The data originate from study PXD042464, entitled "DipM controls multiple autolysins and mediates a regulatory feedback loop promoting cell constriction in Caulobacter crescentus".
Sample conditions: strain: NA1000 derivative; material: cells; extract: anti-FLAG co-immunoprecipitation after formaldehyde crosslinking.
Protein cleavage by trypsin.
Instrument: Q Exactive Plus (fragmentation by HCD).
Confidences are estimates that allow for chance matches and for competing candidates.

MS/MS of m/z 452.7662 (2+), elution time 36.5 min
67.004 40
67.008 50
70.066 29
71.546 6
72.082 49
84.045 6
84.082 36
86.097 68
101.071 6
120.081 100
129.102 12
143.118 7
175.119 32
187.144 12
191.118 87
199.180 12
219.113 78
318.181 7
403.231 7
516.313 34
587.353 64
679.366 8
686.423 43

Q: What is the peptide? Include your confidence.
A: AFVALVER
Assignment confidence: 99%

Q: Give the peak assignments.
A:
120.081 → imm F
191.118 → a2
219.113 → b2
86.097 → imm L/I
587.353 → y5
72.082 → imm V
686.423 → y6
516.313 → y4
175.119 → y1
403.231 → y3
318.181 → b3
84.045 → imm E-H2O

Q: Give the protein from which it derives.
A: 4-hydroxy-tetrahydrodipicolinate synthase (dapA, Q9A900), residues 26 to 33.

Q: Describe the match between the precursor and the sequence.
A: The m/z calculates to 452.7662, so the error is 0.0 ppm.

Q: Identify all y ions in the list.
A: y1, y3, y4, y5 and y6.

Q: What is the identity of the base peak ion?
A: Ion: imm F. m/z: 120.081. Corresponds to the immonium ion of phenylalanine.